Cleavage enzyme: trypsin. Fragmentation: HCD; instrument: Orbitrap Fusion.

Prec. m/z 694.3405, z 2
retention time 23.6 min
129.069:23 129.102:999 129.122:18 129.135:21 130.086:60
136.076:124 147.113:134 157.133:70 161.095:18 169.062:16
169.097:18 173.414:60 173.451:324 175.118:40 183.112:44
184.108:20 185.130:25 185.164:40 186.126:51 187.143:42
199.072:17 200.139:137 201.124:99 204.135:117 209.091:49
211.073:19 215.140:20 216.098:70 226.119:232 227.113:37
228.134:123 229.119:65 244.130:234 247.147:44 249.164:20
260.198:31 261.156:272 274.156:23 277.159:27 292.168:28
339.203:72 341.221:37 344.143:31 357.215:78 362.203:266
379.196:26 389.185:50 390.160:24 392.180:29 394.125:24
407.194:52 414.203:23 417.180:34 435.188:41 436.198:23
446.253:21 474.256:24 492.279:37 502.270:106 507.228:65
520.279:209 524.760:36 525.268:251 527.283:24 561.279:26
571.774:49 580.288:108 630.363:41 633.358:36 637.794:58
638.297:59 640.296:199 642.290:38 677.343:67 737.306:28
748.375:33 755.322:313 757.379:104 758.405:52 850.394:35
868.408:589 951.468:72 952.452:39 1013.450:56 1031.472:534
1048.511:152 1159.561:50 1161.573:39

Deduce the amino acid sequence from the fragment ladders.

The uncharged mass of the precursor at m/z 694.3405 (2+) is 1386.666 Da.

From a start of water plus a proton (19.018), the y ions read from the C-terminal end:
y1 147.113: +128.095 = K
y2 204.135: +57.022 = G
y3 261.156: +57.021 = G
y4 362.203: +101.047 = T
y5 525.268: +163.065 = Y
y6 640.296: +115.028 = D
y7 755.322: +115.026 = D
y8 868.408: +113.086 = L/I
y9 1031.472: +163.064 = Y
y10 1159.561: +128.089 = K
Going from the last y ion to the whole peptide (MH+): 228.11 = a gap consistent with D + L/I, or E + V, or M + P

b series (read from the N-terminus; start 1.007, a proton):
b2 229.119: +228.112 = a gap consistent with D + L/I, or E + V, or M + P
b3 357.215: +128.096 = K
b4 520.279: +163.064 = Y
b5 633.358: +113.079 = L/I

These singly charged ions give only part of the sequence: <228.112>KYLDDYTGGK. Mass does not tell L from I, so L stands for either.

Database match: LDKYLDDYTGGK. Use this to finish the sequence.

228.112: LD, 228.111 by calculation
The whole peptide comes to 1386.667 Da, against 1386.666 measured.

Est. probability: 99%
Peaks accounted for: 129.10 y(1)-H2O | 130.09 y(1)-NH3 | 136.08 immonium Y | 147.11 y(1) | 186.13 y(2)-H2O | 201.12 a(2) | 204.14 y(2) | 216.10 internal TGG | 229.12 b(2) | 244.13 y(3)-NH3 | 261.16 y(3) | 292.17 internal KY | 339.20 b(3)-H2O | 344.14 internal LDD | 357.22 b(3) | 362.20 y(4) | 392.18 internal YLD | 394.13 internal DDY | 407.19 internal DKY | 492.28 a(4) | 502.27 b(4)-H2O | 507.23 y(9)-H2O²⁺ | 520.28 b(4) | 525.27 y(5) | 571.77 y(10)-NH3²⁺ | 580.29 y(10)²⁺ | 633.36 b(5) | 637.79 y(11)²⁺ | 638.30 y(11)²⁺ M+1 | 640.30 y(6) | 737.31 y(7)-H2O | 755.32 y(7) | 850.39 y(8)-H2O | 868.41 y(8) | 1013.45 y(9)-H2O | 1031.47 y(9) | 1159.56 y(10)